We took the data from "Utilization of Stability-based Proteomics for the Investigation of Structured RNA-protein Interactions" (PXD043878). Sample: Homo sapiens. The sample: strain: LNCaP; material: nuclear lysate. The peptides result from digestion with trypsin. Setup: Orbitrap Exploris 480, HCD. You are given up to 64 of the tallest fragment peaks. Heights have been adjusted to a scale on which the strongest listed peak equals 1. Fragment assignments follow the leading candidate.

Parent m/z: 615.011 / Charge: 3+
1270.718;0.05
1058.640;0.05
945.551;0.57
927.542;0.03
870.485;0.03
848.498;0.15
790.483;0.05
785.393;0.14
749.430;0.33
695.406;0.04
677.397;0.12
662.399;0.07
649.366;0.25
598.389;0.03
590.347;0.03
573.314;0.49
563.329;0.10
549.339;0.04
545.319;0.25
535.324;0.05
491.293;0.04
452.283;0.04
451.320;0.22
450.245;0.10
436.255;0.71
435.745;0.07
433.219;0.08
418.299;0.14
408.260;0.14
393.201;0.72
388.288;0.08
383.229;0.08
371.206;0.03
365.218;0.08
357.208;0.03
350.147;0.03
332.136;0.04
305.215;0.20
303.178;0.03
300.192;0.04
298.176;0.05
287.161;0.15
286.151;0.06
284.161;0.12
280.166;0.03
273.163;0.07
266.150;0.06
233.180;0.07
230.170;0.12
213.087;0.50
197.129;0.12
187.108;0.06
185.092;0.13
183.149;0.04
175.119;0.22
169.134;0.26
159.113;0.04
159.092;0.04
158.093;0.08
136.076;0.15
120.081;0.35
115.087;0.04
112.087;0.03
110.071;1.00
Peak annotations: imm. H (110.071); imm. R-NH3 (112.087); imm. F (120.081); y1-NH3+ (158.093); VS-CO internal (159.113); PV-CO internal (169.134); y1+ (175.119); PD-CO internal (185.092); VS internal (187.108); PV internal (197.129); PD internal (213.087); PVS-H2O internal (266.150); PVS internal (284.161); y3-NH3+ (286.151); b2++ (287.161); SVI internal (300.192); y3+ (303.178); tag ion (305.215); HPD internal (350.147); PVSV internal (383.229); b4++ (393.201); a1+ (408.260); y4-NH3+ (433.219); b1+ (436.255); y4+ (450.245); a2+ (545.319); y5+ (563.329); b2+ (573.314); y6+ (662.399); y7+ (749.430); b4+ (785.393); y8+ (848.498); y9-H2O+ (927.542); y9+ (945.551); y10+ (1058.640); y12+ (1270.718)
Peptide: [+304.2071]-MHPDIPVSVIFGAR
P(correct): 99%
PTMs: a TMTpro tag on the N-terminus; Calculated monoisotopic mass: 1842.0147 Da; Protein: 1-acylglycerol-3-phosphate O-acyltransferase ABHD5 (ABHD5, Q8WTS1); Taxon: Homo sapiens